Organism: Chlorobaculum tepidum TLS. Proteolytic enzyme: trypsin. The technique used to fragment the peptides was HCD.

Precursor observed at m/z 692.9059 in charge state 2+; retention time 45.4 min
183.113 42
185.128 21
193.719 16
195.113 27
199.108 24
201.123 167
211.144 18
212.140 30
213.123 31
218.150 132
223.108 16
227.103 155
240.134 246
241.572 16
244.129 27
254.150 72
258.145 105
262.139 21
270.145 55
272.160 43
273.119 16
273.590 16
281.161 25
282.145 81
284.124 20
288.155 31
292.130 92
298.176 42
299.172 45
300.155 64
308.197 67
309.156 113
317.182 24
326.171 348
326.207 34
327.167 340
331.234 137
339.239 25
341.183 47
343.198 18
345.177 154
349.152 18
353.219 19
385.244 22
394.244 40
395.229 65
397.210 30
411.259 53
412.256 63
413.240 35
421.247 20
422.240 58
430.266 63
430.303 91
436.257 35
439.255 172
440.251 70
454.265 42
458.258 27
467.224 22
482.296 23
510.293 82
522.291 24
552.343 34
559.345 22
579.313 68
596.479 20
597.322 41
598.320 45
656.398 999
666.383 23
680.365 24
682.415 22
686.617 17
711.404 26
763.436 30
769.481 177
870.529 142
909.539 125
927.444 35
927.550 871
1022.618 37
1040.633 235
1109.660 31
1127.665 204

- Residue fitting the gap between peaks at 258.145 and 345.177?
  The separation is 87.032, consistent with serine (S) at residue mass 87.032.

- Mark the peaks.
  {"internal-IA": 185.128, "internal-PE-CO": 199.108, "y2-NH3": 201.123, "internal-IP": 211.144, "y2": 218.150, "internal-PE": 227.103, "b3-H2O": 240.134, "internal-LGT-H2O": 254.150, "b3": 258.145, "internal-SLS-H2O": 270.145, "internal-LGT": 272.160, "internal-SLS": 288.155, "a4": 317.182, "internal-PEV": 326.171, "b4-H2O": 327.167, "y3": 331.234, "b4": 345.177, "y7++": 385.244, "internal-EVIA": 413.240, "a5": 430.266, "y4": 430.303, "internal-IPEV": 439.255, "b5-H2O": 440.251, "b5": 458.258, "internal-PEVIA": 510.293, "y5": 559.345, "b7-H2O": 598.320, "y6": 656.398, "b8-H2O": 711.404, "y7": 769.481, "y8": 870.529, "y9-H2O": 909.539, "y9": 927.550, "y10-H2O": 1022.618, "y10": 1040.633, "y11-H2O": 1109.660, "y11": 1127.665}

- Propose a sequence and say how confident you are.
  GSLSLGTIPEVIAK
Match confidence: very strong, 99%

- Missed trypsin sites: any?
  The peptide contains none.